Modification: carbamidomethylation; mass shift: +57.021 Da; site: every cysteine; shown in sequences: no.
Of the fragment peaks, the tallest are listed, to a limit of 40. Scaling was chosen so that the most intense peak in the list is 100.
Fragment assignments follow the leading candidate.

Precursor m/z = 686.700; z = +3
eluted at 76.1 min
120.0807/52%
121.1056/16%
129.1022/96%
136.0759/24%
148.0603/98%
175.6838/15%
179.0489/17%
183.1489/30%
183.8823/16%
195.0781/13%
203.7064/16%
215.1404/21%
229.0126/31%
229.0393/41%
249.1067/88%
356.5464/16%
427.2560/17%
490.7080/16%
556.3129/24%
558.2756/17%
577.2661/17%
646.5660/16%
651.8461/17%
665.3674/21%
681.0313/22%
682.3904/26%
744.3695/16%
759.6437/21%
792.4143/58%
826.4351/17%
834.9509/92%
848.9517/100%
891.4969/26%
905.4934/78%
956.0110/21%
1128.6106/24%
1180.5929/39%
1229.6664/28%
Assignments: y1 +E (148.0603) | y2 +T (249.1067) | y10 (1180.5929) | b7 (682.3904) | b15^2 (792.4143) | b16^2 +I (848.9517) | b17^2 +L (905.4934) | b18^2 +T (956.0110) | b3-18^2 (120.0807) | b7-17 (665.3674) | p-17^3 (681.0313) | internal LT (215.1404)
Matches: {"KGAPLNTPVTEDRFGILTE": "90%"}
Formula: C91H148N24O30 | Explained intensity: 48% | Backbone bonds with an ion: 6 of 18 | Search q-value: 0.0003 | Order not shown by the fragments: K1-T7, P8-V9, T10-G15

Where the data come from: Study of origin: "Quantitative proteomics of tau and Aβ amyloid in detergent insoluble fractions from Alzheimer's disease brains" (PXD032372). Sample species: Homo sapiens. Sample conditions: material: frontal cortex; clinical group: Alzheimer's disease. Protease used: Lys-N. The instrument was Orbitrap Eclipse, and the fragmentation method was HCD.